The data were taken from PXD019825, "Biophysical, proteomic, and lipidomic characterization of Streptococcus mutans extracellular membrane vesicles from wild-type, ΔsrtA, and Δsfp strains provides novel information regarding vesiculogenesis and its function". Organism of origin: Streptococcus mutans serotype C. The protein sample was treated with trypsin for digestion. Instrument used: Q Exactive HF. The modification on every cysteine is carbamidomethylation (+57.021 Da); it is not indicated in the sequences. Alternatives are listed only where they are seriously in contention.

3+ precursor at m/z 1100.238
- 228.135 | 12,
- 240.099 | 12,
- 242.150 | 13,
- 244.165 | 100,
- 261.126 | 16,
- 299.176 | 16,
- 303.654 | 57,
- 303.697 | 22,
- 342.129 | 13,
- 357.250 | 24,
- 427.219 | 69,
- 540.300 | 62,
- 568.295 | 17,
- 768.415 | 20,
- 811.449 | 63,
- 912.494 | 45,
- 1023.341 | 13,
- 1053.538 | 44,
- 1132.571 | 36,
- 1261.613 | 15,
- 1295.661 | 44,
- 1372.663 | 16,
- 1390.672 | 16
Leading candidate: SPLELIDLGDIELLM(+15.99)LQQEGYTPEDILPK (strong, 90%)
PTMs: oxidation on M15; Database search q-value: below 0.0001; Protein: Glutathione biosynthesis bifunctional protein GshAB (gshAB, A0AAX1K0U3); Protein positions: 633-661; Organism: Streptococcus mutans; Order not fixed by the main ion series: S1-E4, I6-D7, L8-D10, I11-E12, L13-Q18, G20-Y21, P23-I26, P28-K29
Ion assignments: 242.150 [LQ internal]; 244.165 [y2]; 261.126 [LM(+15.99) internal]; 342.129 [PED internal]; 357.250 [y3]; 427.219 [b4]; 540.300 [b5]; 568.295 [PEDIL internal]; 768.415 [b7]; 811.449 [y7]; 912.494 [y8]; 1053.538 [b10]; 1132.571 [y10]; 1261.613 [y11]; 1295.661 [b12]; 1372.663 [y12-17]